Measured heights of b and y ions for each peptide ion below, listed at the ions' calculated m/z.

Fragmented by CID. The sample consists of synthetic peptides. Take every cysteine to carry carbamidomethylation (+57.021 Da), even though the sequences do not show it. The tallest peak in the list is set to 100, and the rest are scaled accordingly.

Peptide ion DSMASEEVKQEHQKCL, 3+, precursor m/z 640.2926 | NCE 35
(793.39,100.00)(y13(2+)) (757.87,67.33)(y12(2+)) (858.91,43.65)(y14(2+)) (714.35,14.27)(y11(2+)) (617.77,10.39)(b11(2+)) (585.31,9.88)(y9(2+))
(814.37,9.13)(b14(2+)) (814.39,9.13)(y6) (685.35,5.03)(y5) (686.30,4.49)(b12(2+)) (535.77,4.30)(y8(2+)) (649.83,4.17)(y10(2+))
(334.11,4.02)(b3) (849.33,3.98)(b8) (548.29,3.58)(y4) (405.14,3.52)(b4) (420.23,3.30)(y3) (343.18,2.94)(y5(2+))
(553.25,2.48)(b10(2+)) (492.18,2.34)(b5) (292.13,2.30)(y2) (203.07,2.04)(b2) (750.26,1.97)(b7) (750.33,1.97)(b13(2+))
(902.42,1.97)(y15(2+)) (471.73,1.68)(y7(2+)) (489.22,1.60)(b9(2+)) (942.45,1.40)(y7) (1070.54,1.05)(y8) (1234.53,0.96)(b11)
(977.42,0.69)(b9) (1105.48,0.41)(b10) (1298.65,0.21)(y10) (1371.58,0.07)(b12)

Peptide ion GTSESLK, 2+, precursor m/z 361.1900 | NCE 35
(563.30,100.00)(y5) (159.08,30.22)(b2) (246.11,12.66)(b3) (147.11,7.18)(y1) (476.27,5.97)(y4) (332.68,5.85)(y6(2+))
(347.23,5.21)(y3) (282.16,3.16)(y5(2+)) (575.27,2.90)(b6) (260.20,2.42)(y2) (375.15,1.19)(b4) (462.18,0.89)(b5)
(664.35,0.10)(y6) (238.64,0.05)(y4(2+))

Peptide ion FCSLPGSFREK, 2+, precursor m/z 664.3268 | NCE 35
(820.43,100.00)(y7) (1020.55,16.78)(y9) (590.79,10.59)(y10(2+)) (591.27,10.59)(b10(2+)) (308.11,9.23)(b2) (395.14,6.88)(b3)
(579.32,6.74)(y4) (933.52,6.33)(y8) (410.72,5.70)(y7(2+)) (508.22,5.25)(b4) (510.78,4.70)(y9(2+)) (723.38,4.06)(y6)
(1181.54,3.34)(b10) (467.26,2.62)(y8(2+)) (605.28,2.30)(b5) (526.75,1.88)(b9(2+)) (1180.58,1.70)(y10) (432.26,1.69)(y3)
(1052.50,1.43)(b9) (362.19,1.09)(y6(2+)) (749.33,0.98)(b7) (896.40,0.98)(b8) (276.16,0.87)(y2) (333.68,0.62)(y5(2+))

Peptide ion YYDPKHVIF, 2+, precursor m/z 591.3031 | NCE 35
(508.76,100.00)(b8(2+)) (740.45,29.86)(y6) (903.44,29.57)(b7) (442.16,22.40)(b3) (452.22,21.52)(b7(2+)) (855.47,18.60)(y7)
(327.13,16.82)(b2) (279.17,10.57)(y2) (428.24,4.96)(y7(2+)) (1016.52,4.48)(b8) (509.77,4.39)(y8(2+)) (370.73,4.10)(y6(2+))
(804.37,2.56)(b6) (515.30,2.09)(y4) (643.39,1.22)(y5) (1018.54,1.20)(y8) (402.69,1.07)(b6(2+)) (667.31,0.61)(b5)
(378.24,0.56)(y3) (539.21,0.52)(b4) (166.09,0.18)(y1) (258.15,0.09)(y4(2+)) (334.16,0.09)(b5(2+)) (322.20,0.04)(y5(2+))

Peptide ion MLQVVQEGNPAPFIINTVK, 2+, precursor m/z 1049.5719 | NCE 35
(1099.65,100.00)(y10) (931.56,48.07)(y8) (999.49,46.00)(b9) (1270.72,29.76)(y12) (1167.58,26.88)(b11) (1527.82,17.74)(y14)
(828.43,15.04)(b7) (1399.76,14.97)(y13) (1213.69,13.66)(y11) (574.36,13.21)(y5) (571.33,9.51)(b5) (1637.87,9.42)(b15)
(1524.79,9.15)(b14) (461.27,8.74)(y4) (885.45,8.02)(b8) (687.44,6.45)(y6) (927.51,6.37)(y17(2+)) (1626.89,5.94)(y15)
(1411.70,5.54)(b13) (1002.60,5.18)(y9) (699.39,4.92)(b6) (472.26,4.67)(b4) (700.38,4.41)(y13(2+)) (373.19,3.40)(b3)
(1096.55,2.73)(b10) (1725.95,2.37)(y16) (1751.91,2.17)(b16) (1952.03,1.71)(b18) (1854.01,1.60)(y17) (834.51,1.58)(y7)
(347.23,1.02)(y3) (1852.96,1.00)(b17) (1264.64,0.92)(b12) (764.41,0.83)(y14(2+)) (813.95,0.61)(y15(2+)) (635.86,0.15)(y12(2+))
(550.33,0.15)(y10(2+)) (607.35,0.09)(y11(2+))

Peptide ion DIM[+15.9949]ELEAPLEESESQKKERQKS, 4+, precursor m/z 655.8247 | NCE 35
(601.65,100.00)(y15(3+)) (625.33,70.90)(y16(3+)) (901.97,64.89)(y15(2+)) (1002.01,42.46)(y17(2+)) (706.03,41.53)(y18(3+)) (667.85,38.96)(y11(2+))
(668.34,38.96)(y17(3+)) (618.28,33.35)(b5) (937.48,30.83)(y16(2+)) (796.90,28.61)(y13(2+)) (647.35,28.49)(y5) (839.08,23.49)(b21(3+))
(1058.55,21.00)(y18(2+)) (376.15,19.47)(b3) (505.20,18.26)(b4) (732.38,17.33)(y12(2+)) (229.12,14.06)(b2) (818.36,13.76)(b7)
(853.44,13.49)(y14(2+)) (747.32,9.65)(b6) (798.06,8.04)(y20(3+)) (569.30,7.62)(y14(3+)) (624.34,7.39)(y10(2+)) (559.82,5.43)(y9(2+))
(259.15,4.06)(y6(3+)) (518.30,4.04)(y4) (775.44,3.61)(y6) (488.59,2.92)(y12(3+)) (753.70,2.88)(b19(3+)) (531.60,2.69)(y13(3+))
(701.66,2.57)(b18(3+)) (1028.50,2.56)(b9) (445.57,2.21)(y11(3+)) (452.27,2.04)(y7(2+)) (835.75,1.97)(y21(3+)) (373.55,1.83)(y9(3+))
(1123.07,1.53)(y19(2+)) (923.42,1.28)(b16(2+)) (915.41,1.27)(b8) (388.22,1.24)(y6(2+)) (216.45,0.83)(y5(3+)) (362.20,0.81)(y3)
(1118.63,0.62)(y9) (324.18,0.59)(y5(2+)) (1031.60,0.38)(y8) (234.14,0.34)(y2) (987.47,0.22)(b17(2+)) (1130.04,0.20)(b19(2+))
(1196.59,0.19)(y20(2+)) (1194.07,0.15)(b20(2+)) (1157.54,0.15)(b10) (1334.70,0.13)(y11) (1717.75,0.08)(b15) (1247.67,0.07)(y10)

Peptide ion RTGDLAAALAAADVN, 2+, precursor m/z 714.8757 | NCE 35
(648.85,100.00)(b14(2+)) (599.31,65.67)(b13(2+)) (869.48,44.56)(b9) (940.52,39.36)(b10) (506.28,28.96)(b11(2+)) (541.80,28.32)(b12(2+))
(1011.56,23.41)(b11) (756.40,21.97)(b8) (1082.60,20.47)(b12) (560.27,19.40)(y6) (470.76,19.19)(b10(2+)) (1197.62,15.81)(b13)
(685.36,12.13)(b7) (673.35,11.63)(y7) (489.23,11.57)(y5) (614.33,9.34)(b6) (418.19,6.81)(y4) (744.39,5.78)(y8)
(435.25,5.17)(b9(2+)) (543.29,4.94)(b5) (815.43,3.90)(y9) (347.16,3.59)(y3) (1296.69,2.58)(b14) (232.13,2.52)(y2)
(258.16,2.26)(b2) (430.20,1.95)(b4) (886.46,1.57)(y10) (378.70,1.00)(b8(2+)) (999.55,0.77)(y11) (343.19,0.21)(b7(2+))
(1171.60,0.20)(y13) (1114.57,0.10)(y12) (315.18,0.06)(b3)